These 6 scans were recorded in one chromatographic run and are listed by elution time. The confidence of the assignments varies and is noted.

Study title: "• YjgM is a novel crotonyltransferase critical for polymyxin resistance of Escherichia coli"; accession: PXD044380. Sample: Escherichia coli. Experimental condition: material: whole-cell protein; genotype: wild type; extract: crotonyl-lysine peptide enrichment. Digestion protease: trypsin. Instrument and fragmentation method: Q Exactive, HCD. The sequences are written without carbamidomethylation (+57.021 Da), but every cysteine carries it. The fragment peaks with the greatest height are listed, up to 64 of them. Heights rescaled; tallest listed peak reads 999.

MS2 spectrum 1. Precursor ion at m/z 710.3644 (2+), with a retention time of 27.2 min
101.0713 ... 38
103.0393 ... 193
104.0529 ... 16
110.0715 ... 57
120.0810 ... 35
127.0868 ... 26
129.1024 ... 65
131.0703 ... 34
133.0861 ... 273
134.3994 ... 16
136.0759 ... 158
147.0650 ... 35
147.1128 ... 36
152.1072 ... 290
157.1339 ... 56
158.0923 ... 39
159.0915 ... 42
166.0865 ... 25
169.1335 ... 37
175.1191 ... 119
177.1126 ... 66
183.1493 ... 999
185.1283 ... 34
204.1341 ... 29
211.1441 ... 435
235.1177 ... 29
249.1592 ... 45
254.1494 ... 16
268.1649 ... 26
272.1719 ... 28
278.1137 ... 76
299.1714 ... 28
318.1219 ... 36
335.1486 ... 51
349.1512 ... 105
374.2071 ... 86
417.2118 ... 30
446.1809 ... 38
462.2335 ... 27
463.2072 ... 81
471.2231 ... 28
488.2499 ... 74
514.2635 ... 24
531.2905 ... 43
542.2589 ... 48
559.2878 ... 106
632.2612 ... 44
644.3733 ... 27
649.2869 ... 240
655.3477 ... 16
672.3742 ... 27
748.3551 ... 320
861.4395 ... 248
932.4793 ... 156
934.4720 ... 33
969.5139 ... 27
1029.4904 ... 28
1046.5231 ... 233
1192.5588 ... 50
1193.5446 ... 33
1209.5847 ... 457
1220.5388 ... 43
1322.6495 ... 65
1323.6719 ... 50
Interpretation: PIYNAIVWQCR
ID confidence: very strong
Matched intensity: 73% | Backbone bonds with an ion: 9 of 10 | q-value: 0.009 | Species: Escherichia coli
Annotation: 175.12 -> y1 | 335.15 -> y2 | 463.21 -> y3 | 649.29 -> y4 | 748.36 -> y5 | 861.44 -> y6 | 932.48 -> y7 | 1046.52 -> y8 | 1209.58 -> y9 | 211.14 -> b2 | 374.21 -> b3 | 488.25 -> b4 | 559.29 -> b5 | 672.37 -> b6 | 158.09 -> y1-NH3 | 318.12 -> y2-NH3 | 446.18 -> y3-NH3 | 632.26 -> y4-NH3 | 1029.49 -> y8-NH3 | 1192.56 -> y9-NH3 | 471.22 -> b4-NH3 | 542.26 -> b5-NH3 | 655.35 -> b6-NH3 | 183.15 -> a2 | 531.29 -> a5 | 644.37 -> a6 | 157.13 -> int(AI-CO) | 185.13 -> int(AI) | 278.11 -> int(YN) | 299.17 -> int(NAI) | 349.15 -> int(YNA) | 462.23 -> int(IYNA) | 101.07 -> imm(Q) | 136.08 -> imm(Y) | 159.09 -> imm(W)

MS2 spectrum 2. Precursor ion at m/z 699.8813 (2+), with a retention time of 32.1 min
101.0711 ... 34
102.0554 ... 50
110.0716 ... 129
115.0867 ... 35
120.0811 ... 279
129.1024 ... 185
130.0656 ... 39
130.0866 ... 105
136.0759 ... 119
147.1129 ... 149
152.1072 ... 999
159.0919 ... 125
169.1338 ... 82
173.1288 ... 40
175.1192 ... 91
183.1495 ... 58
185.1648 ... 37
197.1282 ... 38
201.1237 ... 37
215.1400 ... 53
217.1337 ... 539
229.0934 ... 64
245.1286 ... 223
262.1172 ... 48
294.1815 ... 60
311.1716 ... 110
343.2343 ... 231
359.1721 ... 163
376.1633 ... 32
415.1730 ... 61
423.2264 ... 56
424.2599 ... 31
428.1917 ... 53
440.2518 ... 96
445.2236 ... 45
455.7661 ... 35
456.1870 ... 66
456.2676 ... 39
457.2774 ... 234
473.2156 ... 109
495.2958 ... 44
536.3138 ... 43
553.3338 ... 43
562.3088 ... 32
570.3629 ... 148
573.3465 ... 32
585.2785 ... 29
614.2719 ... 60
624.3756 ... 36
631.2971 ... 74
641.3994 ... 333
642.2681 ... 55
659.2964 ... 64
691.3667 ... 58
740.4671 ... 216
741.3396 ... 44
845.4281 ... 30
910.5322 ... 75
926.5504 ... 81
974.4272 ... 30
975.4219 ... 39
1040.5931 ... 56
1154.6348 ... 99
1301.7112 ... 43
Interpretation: PFNNWVALNK(cr)K
ID confidence: strong
Matched intensity: 64% | Backbone bonds with an ion: 10 of 10 | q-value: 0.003 | Species: Escherichia coli
Annotation: 147.11 -> y1 | 343.23 -> y2 | 457.28 -> y3 | 570.36 -> y4 | 641.40 -> y5 | 740.47 -> y6 | 926.55 -> y7 | 1040.59 -> y8 | 1154.63 -> y9 | 1301.71 -> y10 | 245.13 -> b2 | 359.17 -> b3 | 473.22 -> b4 | 659.30 -> b5 | 129.10 -> y1-H2O | 130.09 -> y1-NH3 | 440.25 -> y3-NH3 | 553.33 -> y4-NH3 | 624.38 -> y5-NH3 | 456.19 -> b4-NH3 | 642.27 -> b5-NH3 | 741.34 -> b6-NH3 | 217.13 -> a2 | 445.22 -> a4 | 631.30 -> a5 | 691.37 -> p-NH3(2+) | 229.09 -> int(NN) | 262.12 -> int(FN) | 311.17 -> int(NK(cr)) | 376.16 -> int(FNN) | 415.17 -> int(NNW) | 424.26 -> int(LNK(cr)) | 495.30 -> int(ALNK(cr)) | 120.08 -> imm(F) | 159.09 -> imm(W)

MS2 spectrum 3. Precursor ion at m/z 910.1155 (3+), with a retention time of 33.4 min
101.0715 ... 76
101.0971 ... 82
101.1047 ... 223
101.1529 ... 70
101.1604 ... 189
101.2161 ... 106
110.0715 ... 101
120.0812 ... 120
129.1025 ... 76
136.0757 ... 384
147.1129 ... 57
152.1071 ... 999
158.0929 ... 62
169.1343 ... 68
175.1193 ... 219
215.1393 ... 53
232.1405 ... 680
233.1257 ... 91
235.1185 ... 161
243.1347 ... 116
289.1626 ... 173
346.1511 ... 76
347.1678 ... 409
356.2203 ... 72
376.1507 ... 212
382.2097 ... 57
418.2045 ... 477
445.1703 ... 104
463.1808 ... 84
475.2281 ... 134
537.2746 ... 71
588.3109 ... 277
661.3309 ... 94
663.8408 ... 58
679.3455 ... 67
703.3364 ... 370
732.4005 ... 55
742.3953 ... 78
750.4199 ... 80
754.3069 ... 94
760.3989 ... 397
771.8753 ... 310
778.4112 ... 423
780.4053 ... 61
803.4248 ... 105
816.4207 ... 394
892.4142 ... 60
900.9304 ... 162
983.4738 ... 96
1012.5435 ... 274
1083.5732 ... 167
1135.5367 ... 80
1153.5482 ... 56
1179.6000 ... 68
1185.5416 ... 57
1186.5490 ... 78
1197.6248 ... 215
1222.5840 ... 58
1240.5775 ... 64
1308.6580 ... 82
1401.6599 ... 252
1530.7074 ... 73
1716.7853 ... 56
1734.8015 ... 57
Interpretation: HPEITTVPYDSYQNAK(cr)LDLQN(deam)GR
ID confidence: weak
Annotation: 175.12 -> y1 | 232.14 -> y2 | 347.17 -> y3 | 475.23 -> y4 | 588.31 -> y5 | 703.34 -> y6 | 816.42 -> y7 | 1012.54 -> y8 | 1083.57 -> y9 | 1197.62 -> y10 | 235.12 -> b2 | 679.35 -> b6 | 778.41 -> b7 | 1153.55 -> b10 | 1240.58 -> b11 | 1716.79 -> b15 | 158.09 -> y1-NH3 | 1308.66 -> y11-NH3 | 346.15 -> b3-H2O | 661.33 -> b6-H2O | 760.40 -> b7-H2O | 1135.54 -> b10-H2O | 1222.58 -> b11-H2O | 750.42 -> a7 | 215.14 -> int(IT) | 243.13 -> int(EI) | 376.15 -> int(PYD) | 382.21 -> int(NAK(cr)) | 463.18 -> int(PYDS) | 754.31 -> int(PYDSYQ) | 101.07 -> imm(Q) | 110.07 -> imm(H) | 136.08 -> imm(Y)

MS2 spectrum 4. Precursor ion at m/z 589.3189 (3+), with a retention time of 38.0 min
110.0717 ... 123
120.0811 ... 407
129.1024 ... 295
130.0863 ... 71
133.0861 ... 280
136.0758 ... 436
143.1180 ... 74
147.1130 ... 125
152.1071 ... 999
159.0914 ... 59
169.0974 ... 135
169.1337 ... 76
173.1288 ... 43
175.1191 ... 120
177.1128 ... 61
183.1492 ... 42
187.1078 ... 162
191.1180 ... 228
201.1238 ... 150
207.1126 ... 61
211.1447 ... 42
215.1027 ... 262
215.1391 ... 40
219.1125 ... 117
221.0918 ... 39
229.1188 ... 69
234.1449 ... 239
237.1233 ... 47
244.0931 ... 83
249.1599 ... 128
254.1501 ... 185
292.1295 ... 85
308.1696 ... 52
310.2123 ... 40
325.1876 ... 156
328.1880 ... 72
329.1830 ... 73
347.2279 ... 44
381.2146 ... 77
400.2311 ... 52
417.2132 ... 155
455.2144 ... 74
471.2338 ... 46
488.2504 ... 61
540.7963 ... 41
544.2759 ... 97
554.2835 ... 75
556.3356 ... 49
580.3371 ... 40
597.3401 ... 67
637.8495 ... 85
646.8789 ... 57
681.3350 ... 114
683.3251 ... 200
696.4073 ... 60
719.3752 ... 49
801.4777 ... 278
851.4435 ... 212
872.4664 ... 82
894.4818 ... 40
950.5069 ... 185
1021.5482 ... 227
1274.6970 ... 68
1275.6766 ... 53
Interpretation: VDLYGK(cr)AVGLHYFSK at M+1
ID confidence: strong
Matched intensity: 46% | Backbone bonds with an ion: 11 of 14 | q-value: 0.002 | Species: Escherichia coli
Annotation: 147.11 -> y1 | 234.14 -> y2 | 381.21 -> y3 | 544.28 -> y4 | 681.34 -> y5 | 851.44 -> y7 | 950.51 -> y8 | 1021.55 -> y9 | 1274.70 -> y11 | 637.85 -> y11(2+) | 719.38 -> y12(2+) | 215.10 -> b2 | 328.19 -> b3 | 129.10 -> y1-H2O | 130.09 -> y1-NH3 | 417.21 -> y7-H2O(2+) | 187.11 -> a2 | 308.17 -> int(GLH) | 325.19 -> int(GK(cr)A) | 471.23 -> int(GLHY) | 488.25 -> int(YGK(cr)A) | 110.07 -> imm(H) | 120.08 -> imm(F) | 136.08 -> imm(Y)

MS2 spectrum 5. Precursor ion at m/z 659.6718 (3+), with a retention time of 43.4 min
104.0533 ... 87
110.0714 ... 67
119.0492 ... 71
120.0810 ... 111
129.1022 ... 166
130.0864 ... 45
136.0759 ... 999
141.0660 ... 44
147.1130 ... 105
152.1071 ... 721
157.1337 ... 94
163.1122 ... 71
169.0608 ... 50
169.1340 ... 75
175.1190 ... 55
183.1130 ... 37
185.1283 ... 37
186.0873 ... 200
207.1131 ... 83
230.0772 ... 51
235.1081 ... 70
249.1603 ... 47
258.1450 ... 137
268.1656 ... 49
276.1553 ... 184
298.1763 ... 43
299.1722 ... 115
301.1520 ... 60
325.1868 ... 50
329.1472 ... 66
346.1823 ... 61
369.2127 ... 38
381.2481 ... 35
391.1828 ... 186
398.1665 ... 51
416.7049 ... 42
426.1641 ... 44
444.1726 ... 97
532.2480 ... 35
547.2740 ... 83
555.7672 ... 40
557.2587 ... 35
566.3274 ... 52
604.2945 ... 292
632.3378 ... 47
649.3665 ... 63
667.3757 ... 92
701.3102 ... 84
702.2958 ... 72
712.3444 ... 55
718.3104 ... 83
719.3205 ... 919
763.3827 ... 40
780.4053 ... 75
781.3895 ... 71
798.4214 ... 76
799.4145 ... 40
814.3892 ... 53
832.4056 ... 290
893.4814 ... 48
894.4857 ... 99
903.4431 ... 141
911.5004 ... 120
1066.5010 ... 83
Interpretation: ANLAK(cr)TMLYAIN(deam)GGVDEK
ID confidence: strong
Matched intensity: 74% | Backbone bonds with an ion: 14 of 17 | Species: Escherichia coli
Annotation: 147.11 -> y1 | 276.16 -> y2 | 391.18 -> y3 | 547.27 -> y5 | 604.29 -> y6 | 719.32 -> y7 | 832.41 -> y8 | 416.70 -> y8(2+) | 903.44 -> y9 | 1066.50 -> y10 | 186.09 -> b2 | 299.17 -> b3 | 566.33 -> b5 | 667.38 -> b6 | 798.42 -> b7 | 911.50 -> b8 | 129.10 -> y1-H2O | 130.09 -> y1-NH3 | 258.15 -> y2-H2O | 701.31 -> y7-H2O | 702.30 -> y7-NH3 | 814.39 -> y8-H2O | 169.06 -> b2-NH3 | 649.37 -> b6-H2O | 325.19 -> b6-H2O(2+) | 780.41 -> b7-H2O | 781.39 -> b7-NH3 | 894.49 -> b8-NH3 | 157.13 -> int(LA-CO) | 185.13 -> int(LA) | 207.11 -> int(YA-CO) | 230.08 -> int(N(deam)GG) | 235.11 -> int(YA) | 268.17 -> int(AK(cr)) | 298.18 -> int(K(cr)T) | 329.15 -> int(N(deam)GGV) | 346.18 -> int(TML) | 369.21 -> int(AK(cr)T) | 381.25 -> int(LAK(cr)) | 104.05 -> imm(M) | 136.08 -> imm(Y)

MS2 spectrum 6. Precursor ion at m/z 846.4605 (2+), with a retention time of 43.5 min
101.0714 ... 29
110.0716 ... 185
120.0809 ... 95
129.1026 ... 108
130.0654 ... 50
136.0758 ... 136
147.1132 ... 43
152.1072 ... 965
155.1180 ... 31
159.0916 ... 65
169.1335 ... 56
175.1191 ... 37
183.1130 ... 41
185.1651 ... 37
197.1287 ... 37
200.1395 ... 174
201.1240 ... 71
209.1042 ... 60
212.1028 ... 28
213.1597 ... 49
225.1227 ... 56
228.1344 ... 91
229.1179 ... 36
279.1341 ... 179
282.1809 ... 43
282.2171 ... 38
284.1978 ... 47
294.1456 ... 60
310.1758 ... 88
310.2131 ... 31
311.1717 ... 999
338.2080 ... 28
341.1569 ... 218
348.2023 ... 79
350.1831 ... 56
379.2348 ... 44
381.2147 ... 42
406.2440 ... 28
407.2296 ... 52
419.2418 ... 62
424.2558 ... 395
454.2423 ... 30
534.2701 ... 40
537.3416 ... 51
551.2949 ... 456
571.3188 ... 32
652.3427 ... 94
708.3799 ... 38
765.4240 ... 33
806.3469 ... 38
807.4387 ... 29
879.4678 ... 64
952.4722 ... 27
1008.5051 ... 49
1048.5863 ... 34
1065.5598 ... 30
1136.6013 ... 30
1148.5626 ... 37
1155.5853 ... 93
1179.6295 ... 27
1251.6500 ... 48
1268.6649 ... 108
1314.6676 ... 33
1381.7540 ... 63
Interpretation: NK(cr)ILFENLTPLHAN
ID confidence: strong
Matched intensity: 58% | Backbone bonds with an ion: 10 of 13 | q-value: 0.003 | Species: Escherichia coli
Annotation: 341.16 -> y3 | 454.24 -> y4 | 551.29 -> y5 | 652.34 -> y6 | 765.42 -> y7 | 879.47 -> y8 | 1008.51 -> y9 | 1155.59 -> y10 | 1268.66 -> y11 | 1381.75 -> y12 | 311.17 -> b2 | 424.26 -> b3 | 537.34 -> b4 | 571.32 -> b9(2+) | 534.27 -> y5-NH3 | 1251.65 -> y11-NH3 | 294.15 -> b2-NH3 | 406.24 -> b3-H2O | 407.23 -> b3-NH3 | 200.14 -> int(NL-CO) | 209.10 -> int(HA) | 228.13 -> int(NL) | 282.22 -> int(K(cr)I-CO) | 310.21 -> int(K(cr)I) | 348.20 -> int(PLH) | 419.24 -> int(PLHA) | 110.07 -> imm(H) | 120.08 -> imm(F)